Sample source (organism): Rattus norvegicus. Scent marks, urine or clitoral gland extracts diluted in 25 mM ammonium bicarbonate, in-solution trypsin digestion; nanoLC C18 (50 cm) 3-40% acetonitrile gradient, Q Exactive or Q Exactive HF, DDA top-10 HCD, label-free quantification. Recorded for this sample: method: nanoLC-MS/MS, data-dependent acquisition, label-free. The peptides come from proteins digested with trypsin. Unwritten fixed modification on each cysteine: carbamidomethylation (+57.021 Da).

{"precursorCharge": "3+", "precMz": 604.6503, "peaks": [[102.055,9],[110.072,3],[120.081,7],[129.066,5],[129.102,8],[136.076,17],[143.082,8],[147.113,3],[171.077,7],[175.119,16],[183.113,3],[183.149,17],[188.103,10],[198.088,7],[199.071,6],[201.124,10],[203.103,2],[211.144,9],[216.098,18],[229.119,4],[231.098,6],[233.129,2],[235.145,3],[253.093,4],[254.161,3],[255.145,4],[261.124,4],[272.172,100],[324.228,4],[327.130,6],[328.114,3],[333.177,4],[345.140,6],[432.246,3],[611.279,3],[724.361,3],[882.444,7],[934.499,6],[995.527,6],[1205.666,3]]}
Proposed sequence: NTEVYPILSSALHDPR
Certainty: very likely, 90%
Next best: n/a
Molecular formula: C80H126N22O26
Theoretical neutral mass: 1810.9214 Da
Measured neutral mass: 1810.929 Da
Order taken from the database: N1-T2, V4-Y5, P6-I7, S9-D14
Marked peaks:
102.055 Imm-E
110.072 Imm-H
136.076 Imm-Y
175.119 y1
183.113 internal LS-H2O
183.149 internal PI-CO
188.103 a2
198.088 b2-H2O
199.071 b2-NH3
201.124 internal LS
203.103 internal TE-CO
211.144 internal PI
216.098 b2
229.119 internal EV
231.098 internal TE
233.129 internal YP-CO
253.093 internal HD
254.161 y2-H2O
255.145 y2-NH3
261.124 internal YP
272.172 y2
324.228 internal PIL
327.130 b3-H2O
328.114 b3-NH3
345.140 b3
882.444 y8
995.527 y9
1205.666 y11